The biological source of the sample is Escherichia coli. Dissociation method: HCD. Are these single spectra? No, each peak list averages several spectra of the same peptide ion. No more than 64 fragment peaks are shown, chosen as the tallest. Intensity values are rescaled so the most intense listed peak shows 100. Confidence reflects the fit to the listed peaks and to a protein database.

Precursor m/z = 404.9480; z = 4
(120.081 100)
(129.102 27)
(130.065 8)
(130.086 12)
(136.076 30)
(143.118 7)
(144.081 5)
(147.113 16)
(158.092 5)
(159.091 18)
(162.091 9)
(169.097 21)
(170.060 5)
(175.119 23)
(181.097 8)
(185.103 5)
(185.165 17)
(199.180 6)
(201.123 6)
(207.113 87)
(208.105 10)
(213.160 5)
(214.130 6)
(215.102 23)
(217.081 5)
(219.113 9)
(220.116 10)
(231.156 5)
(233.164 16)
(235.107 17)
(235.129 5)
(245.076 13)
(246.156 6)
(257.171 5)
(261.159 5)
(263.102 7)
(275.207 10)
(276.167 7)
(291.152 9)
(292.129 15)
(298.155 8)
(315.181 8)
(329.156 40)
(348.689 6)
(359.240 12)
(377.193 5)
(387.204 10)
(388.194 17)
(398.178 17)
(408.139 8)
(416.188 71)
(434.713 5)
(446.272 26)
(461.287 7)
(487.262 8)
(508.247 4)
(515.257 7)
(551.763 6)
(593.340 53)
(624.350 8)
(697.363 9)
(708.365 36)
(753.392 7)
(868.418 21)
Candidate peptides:
1. RGDSVSFDEYWKK, confident, 99%
PTMs: none | Formula: C73H105N19O23 | Intensity explained: 45% | Source protein: Methionine--tRNA ligase (metG, P00959) | Organism: Escherichia coli | Order not fixed by the main ion series: R1-G2
Peak labels: F immonium (120.081), y1-H2O (129.102), y1-NH3 (130.086), Y immonium (136.076), y1 (147.113), W immonium (159.091), b2 (214.130), y2 (275.207), b3 (329.156), a4 (388.194), b4-H2O (398.178), internal-DEY (408.139), b4 (416.188), y6 2+ (434.713), y3 (461.287), a5 (487.262), y7 2+ (508.247), b5 (515.257), y8 2+ (551.763), y4 (624.350), y5 (753.392), y6 (868.418)